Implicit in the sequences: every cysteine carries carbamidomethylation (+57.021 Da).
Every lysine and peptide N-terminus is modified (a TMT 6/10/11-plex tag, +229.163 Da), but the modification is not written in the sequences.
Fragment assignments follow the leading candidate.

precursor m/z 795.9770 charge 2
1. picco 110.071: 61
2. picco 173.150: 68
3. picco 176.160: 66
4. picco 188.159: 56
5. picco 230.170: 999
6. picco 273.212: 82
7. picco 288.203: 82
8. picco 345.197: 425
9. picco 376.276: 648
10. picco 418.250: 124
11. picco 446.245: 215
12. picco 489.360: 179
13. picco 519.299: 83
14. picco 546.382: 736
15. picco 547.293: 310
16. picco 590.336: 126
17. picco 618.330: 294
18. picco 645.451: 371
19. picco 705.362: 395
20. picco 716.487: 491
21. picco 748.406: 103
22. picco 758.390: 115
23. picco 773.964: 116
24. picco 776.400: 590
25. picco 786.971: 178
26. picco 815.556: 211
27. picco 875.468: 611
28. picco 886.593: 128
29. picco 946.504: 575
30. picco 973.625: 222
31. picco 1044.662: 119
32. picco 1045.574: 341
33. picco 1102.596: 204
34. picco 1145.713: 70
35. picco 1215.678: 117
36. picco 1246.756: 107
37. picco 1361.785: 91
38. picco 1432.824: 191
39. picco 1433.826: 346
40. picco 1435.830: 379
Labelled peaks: 230.170 intact tag; 345.197 b1; 376.276 y1; 418.250 a2; 446.245 b2; 489.360 y2; 519.299 a3; 546.382 y3; 547.293 b3; 590.336 a4; 618.330 b4; 645.451 y4; 705.362 b5; 716.487 y5; 748.406 a6; 758.390 b6-H2O; 776.400 b6; 786.971 precursor-H2O++; 815.556 y6; 875.468 b7; 886.593 y7; 946.504 b8; 973.625 y8; 1044.662 y9; 1045.574 b9; 1102.596 b10; 1145.713 y10; 1215.678 b11; 1246.756 y11
Putative peptide: DTTASAVAVGLK
Assignment confidence: 99%
Next best: none
Elemental formula: C64[13C]8H125N15[15N]2O22; Calculated mass: 1589.9394 Da; Error: +0.0 ppm; Backbone bonds with an ion: 11 of 11; Precursor neutral mass: 1589.939 Da

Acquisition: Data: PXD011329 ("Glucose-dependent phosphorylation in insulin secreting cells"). Species: Rattus norvegicus. The digesting enzyme was trypsin. The spectra were recorded on LTQ Orbitrap Elite.